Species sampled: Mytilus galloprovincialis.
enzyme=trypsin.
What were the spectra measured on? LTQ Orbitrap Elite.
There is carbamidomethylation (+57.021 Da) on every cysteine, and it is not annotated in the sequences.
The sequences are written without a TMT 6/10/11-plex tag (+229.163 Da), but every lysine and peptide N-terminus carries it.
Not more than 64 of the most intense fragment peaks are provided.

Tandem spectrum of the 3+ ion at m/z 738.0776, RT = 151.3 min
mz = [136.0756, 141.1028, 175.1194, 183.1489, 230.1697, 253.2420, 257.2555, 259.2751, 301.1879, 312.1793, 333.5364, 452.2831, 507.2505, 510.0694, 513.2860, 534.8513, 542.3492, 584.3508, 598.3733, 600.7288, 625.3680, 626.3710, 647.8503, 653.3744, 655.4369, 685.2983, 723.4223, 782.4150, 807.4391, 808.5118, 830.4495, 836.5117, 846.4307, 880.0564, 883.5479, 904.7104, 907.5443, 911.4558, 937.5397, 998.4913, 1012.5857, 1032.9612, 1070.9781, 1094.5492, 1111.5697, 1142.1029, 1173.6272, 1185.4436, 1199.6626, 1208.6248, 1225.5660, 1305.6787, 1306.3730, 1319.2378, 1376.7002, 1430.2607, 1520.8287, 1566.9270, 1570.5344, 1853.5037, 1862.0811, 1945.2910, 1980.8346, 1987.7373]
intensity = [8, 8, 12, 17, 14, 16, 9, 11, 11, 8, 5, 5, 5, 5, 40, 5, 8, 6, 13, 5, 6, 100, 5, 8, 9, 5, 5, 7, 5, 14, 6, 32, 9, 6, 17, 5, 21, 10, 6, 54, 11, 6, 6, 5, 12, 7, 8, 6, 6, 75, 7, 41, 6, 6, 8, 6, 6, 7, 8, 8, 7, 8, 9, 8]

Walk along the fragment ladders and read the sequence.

The precursor m/z of 738.0776 at charge 3+ translates to a neutral mass of 2211.211 Da.

The y series goes from the C-terminus, and its starting value is water plus a proton (19.018):
y1 175.1194: +156.1016 = R
y2 312.1793: +137.0599 = H
y ion 653.3744: +341.1951 = an open gap
y ion 782.4150: +129.0406 = E
y ion 911.4558: +129.0408 = E
y ion 998.4913: +87.0355 = S
y ion 1111.5697: +113.0784 = L/I
y ion 1208.6248: +97.0551 = P
y ion 1305.6787: +97.0539 = P
y ion 1376.7002: +71.0215 = A
Interval from the last y ion to the full peptide (MH+): 835.52 = an open gap

We read the b series from the N-terminus, starting from a proton (1.007):
b ion 513.2860: +512.2787 = a gap (could be P + W, after taking off the terminal +229.16, in either order)
b ion 626.3710: +113.0850 = L/I
b ion 723.4223: +97.0513 = P
b ion 836.5117: +113.0894 = L/I
b ion 907.5443: +71.0326 = A

These singly charged ions give only part of the sequence: [512.2787]LPLAPPLSEE[341.1951]HR. L is written for L/I.

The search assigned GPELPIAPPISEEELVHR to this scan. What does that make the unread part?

[TMT6plex]-GPE accounts for the 512.2787 gap (calc. 512.280).
ELV accounts for the 341.1951 gap (calc. 341.195).
Whole peptide: calculated 2211.210 Da, measured 2211.211.

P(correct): 99%
Ions assigned: 175.1194 is y1, 230.1697 is tag ion, 312.1793 is y2, 513.2860 is b3, 598.3733 is a4, 626.3710 is b4, 653.3744 is y5, 685.2983 is internal PISEEE, 723.4223 is b5, 782.4150 is y6, 808.5118 is a6, 836.5117 is b6, 907.5443 is b7, 911.4558 is y7, 998.4913 is y8, 1094.5492 is y9-NH3, 1111.5697 is y9, 1208.6248 is y10, 1305.6787 is y11, 1376.7002 is y12